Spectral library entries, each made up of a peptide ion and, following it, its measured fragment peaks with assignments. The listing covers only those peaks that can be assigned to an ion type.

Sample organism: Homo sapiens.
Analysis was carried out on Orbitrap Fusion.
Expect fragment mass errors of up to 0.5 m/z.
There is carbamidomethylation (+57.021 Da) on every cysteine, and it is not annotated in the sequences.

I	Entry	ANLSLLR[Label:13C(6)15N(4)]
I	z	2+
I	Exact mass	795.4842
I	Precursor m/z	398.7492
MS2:
86.2;42 imm. L/I / 158.1;11 a2 / 167.1;14 y1-H2O / 169.1;41 b2-NH3 / 185.2;75 y1 /
280.2;31 y2-H2O / 298.2;28 y2 / 299.2;5 b3 / 369.2;4 b4-NH3 / 393.3;10 y3-H2O /
411.3;52 y3 / 412.3;9 y3 isotope / 480.4;10 y4-H2O / 498.3;100 y4 / 611.4;57 y5 /
612.4;16 b6 / 708.4;14 y6-NH3 / 709.4;4 y6-NH3 isotope / 725.5;8 y6 / 726.4;3 y6 isotope
$$$$
Estimated confidence: 0.99

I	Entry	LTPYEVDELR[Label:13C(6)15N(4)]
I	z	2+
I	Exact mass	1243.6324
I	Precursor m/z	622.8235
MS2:
136.1;21 imm. Y / 167.1;7 y1-H2O / 185.1;27 y1 / 187.1;98 a2 / 215.0;33 b2 /
298.2;34 y2 / 427.3;27 y3 / 428.3;8 y3 isotope / 516.0;55 y8²⁺ / 542.2;25 y4 /
641.3;47 y5 / 642.3;15 y5 isotope / 752.4;12 y6-H2O / 770.4;100 y6 / 771.4;42 y6 isotope /
916.4;8 y7-NH3 / 933.5;94 y7 / 934.4;58 y7 isotope / 1013.4;7 y8-NH3 / 1030.5;82 y8 /
1031.5;66 y8 isotope
$$$$
Estimated confidence: 0.99

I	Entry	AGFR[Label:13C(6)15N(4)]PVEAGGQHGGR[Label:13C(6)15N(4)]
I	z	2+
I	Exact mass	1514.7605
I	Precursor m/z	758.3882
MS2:
129.1;17 b2 / 185.1;22 y1 / 299.2;10 y3 / 442.2;38 b4 / 537.9;19 y11²⁺ /
609.4;15 b12²⁺ / 678.2;13 y7 / 685.3;20 y13-H2O²⁺ / 713.9;18 y14-H2O²⁺ / 723.3;11 y14²⁺ /
767.3;21 b7 / 977.3;12 y10 / 1056.5;11 y11-H2O / 1074.5;100 y11 / 1075.5;51 y11 isotope /
1080.5;26 b11 / 1081.5;13 b11 isotope / 1200.6;15 b12-NH3 / 1217.6;9 b12
$$$$
Estimated confidence: 0.99